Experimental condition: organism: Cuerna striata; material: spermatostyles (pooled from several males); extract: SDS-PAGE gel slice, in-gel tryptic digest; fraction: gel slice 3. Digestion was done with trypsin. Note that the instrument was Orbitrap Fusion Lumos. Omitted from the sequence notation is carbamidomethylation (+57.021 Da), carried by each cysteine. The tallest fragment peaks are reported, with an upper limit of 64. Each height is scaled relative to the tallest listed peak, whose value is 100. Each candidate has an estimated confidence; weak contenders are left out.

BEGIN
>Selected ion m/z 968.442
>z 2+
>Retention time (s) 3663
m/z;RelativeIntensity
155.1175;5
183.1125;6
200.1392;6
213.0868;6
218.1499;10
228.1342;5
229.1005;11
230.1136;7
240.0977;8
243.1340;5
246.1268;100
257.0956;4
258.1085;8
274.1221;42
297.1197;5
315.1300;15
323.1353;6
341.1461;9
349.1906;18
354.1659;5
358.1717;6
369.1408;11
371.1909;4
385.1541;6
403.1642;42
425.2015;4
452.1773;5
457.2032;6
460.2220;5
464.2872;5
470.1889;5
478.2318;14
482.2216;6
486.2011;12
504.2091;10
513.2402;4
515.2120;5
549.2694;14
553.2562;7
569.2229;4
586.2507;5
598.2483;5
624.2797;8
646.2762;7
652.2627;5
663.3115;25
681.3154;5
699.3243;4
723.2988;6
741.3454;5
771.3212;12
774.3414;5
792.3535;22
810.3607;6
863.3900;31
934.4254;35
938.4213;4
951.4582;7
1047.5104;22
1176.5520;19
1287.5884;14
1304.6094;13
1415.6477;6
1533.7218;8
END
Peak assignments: 218.1499 is y2 +AK | 349.1906 is y3 +M | 478.2318 is y4 +E | 549.2694 is y5 +A | 663.3115 is y6 +N | 792.3535 is y7 +E | 863.3900 is y8 +A | 934.4254 is y9 +A | 1047.5104 is y10 +L | 1176.5520 is y11 +E | 1304.6094 is y12 +Q | 1533.7218 is y14 +TQ | 274.1221 is b2 +CL | 403.1642 is b3 +E | 504.2091 is b4 +T | 200.1392 is y2-H2O | 460.2220 is y4-H2O | 774.3414 is y7-H2O | 1287.5884 is y12-NH3 | 1415.6477 is y13-NH3 | 385.1541 is b3-H2O | 486.2011 is b4-H2O | 246.1268 is a2 | 230.1136 is int. TQ | 240.0977 is int. QE-H2O | 243.1340 is int. LE | 258.1085 is int. QE | 297.1197 is int. AEN-H2O | 315.1300 is int. AEN | 358.1717 is int. TQQ | 371.1909 is int. QEL
Potential peptides: {"CLETQQELAAENAEMAK": "almost certain"}
Formula: C78H130N22O31S2
Calculated mass: 1934.8714 Da
Matched intensity: 73%
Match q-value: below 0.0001
Precursor neutral mass: 1934.869 Da
Order taken from the database: C1-L2, A16-K17